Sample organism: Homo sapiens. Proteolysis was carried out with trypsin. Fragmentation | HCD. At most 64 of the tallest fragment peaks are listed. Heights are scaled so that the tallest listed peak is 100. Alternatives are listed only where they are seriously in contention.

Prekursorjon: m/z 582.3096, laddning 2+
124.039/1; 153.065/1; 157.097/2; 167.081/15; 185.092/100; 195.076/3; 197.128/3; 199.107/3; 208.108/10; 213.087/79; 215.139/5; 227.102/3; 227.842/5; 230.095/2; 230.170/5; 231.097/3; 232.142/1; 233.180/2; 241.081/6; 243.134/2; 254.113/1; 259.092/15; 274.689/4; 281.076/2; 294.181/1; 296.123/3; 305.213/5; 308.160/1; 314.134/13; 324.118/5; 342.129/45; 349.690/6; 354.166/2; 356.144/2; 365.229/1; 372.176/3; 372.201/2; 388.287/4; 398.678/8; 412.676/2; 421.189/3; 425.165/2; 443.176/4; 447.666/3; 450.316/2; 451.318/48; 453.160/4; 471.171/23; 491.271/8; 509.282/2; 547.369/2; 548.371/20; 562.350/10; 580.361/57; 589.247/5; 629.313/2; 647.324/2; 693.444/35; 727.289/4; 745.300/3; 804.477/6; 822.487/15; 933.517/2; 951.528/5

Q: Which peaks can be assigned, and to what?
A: 185.092 (a2), 195.076 (b2-H2O), 199.107 (int PE-CO), 213.087 (b2), 215.139 (int EI-CO), 227.102 (int PE), 231.097 (int EE-CO), 241.081 (int EE-H2O), 243.134 (int EI), 259.092 (int EE), 305.213 (intact tag), 314.134 (a3), 324.118 (b3-H2O), 342.129 (b3), 354.166 (int EEI-H2O), 356.144 (int PEE), 372.176 (int EEI), 443.176 (a4), 451.318 (y1), 453.160 (b4-H2O), 471.171 (b4), 562.350 (y2-H2O), 580.361 (y2), 693.444 (y3), 804.477 (y4-H2O), 822.487 (y4), 933.517 (y5-H2O), 951.528 (y5)

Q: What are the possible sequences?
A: DPEEIEK(tmtpro) - fairly high, 90%; or DPEELEK(tmtpro) - very low, 5%
Mass alone cannot separate the I and L versions.

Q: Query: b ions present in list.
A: b2, b3 and b4.

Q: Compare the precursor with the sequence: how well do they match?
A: Theory gives m/z 582.3094; the error is then +0.4 ppm.

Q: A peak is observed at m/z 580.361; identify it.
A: m/z 580.361 represents y2, namely the last 2 residues (EK), charge 1+.